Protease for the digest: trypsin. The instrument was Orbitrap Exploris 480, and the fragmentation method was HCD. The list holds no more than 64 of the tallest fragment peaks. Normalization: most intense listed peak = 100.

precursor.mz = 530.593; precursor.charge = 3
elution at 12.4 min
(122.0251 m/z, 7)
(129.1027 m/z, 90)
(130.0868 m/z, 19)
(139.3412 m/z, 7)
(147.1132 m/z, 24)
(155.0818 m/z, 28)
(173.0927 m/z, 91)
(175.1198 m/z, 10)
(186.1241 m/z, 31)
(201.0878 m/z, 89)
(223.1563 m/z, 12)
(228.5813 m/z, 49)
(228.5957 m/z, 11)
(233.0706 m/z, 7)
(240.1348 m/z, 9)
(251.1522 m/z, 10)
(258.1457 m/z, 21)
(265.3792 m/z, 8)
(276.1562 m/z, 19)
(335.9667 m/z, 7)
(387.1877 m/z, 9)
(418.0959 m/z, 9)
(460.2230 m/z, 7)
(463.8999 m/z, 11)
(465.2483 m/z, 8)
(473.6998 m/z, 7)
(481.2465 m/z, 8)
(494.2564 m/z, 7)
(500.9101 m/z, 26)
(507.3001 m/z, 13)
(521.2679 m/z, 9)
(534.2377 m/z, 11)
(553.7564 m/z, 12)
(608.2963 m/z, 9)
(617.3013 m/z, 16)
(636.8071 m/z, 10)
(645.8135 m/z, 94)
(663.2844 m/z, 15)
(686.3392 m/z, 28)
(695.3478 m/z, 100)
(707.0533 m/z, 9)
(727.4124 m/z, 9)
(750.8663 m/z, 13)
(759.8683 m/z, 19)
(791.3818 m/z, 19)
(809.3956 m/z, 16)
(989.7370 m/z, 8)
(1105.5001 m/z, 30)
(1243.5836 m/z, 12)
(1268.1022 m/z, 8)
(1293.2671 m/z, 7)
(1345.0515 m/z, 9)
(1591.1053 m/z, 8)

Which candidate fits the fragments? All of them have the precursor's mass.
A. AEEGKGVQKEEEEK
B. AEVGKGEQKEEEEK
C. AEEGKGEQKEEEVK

It is B, AEVGKGEQKEEEEK. b and y ion matches: 9 for A, 12 for B and 4 for C.

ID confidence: secure, 99%
Fragment ions: y1-H2O+ (129.10) | y1-NH3+ (130.09) | y1+ (147.11) | a2+ (173.09) | GK internal (186.12) | b2+ (201.09) | y2-H2O+ (258.15) | y2+ (276.16) | y3-H2O+ (387.19) | y7++ (460.22) | y12+++ (463.90) | y4+ (534.24) | y10-H2O++ (608.30) | y10++ (617.30) | y11-H2O++ (636.81) | y11++ (645.81) | y5+ (663.28) | y12-H2O++ (686.34) | y12++ (695.35) | y13-H2O++ (750.87) | y13++ (759.87) | y6+ (791.38) | y9+ (1105.50)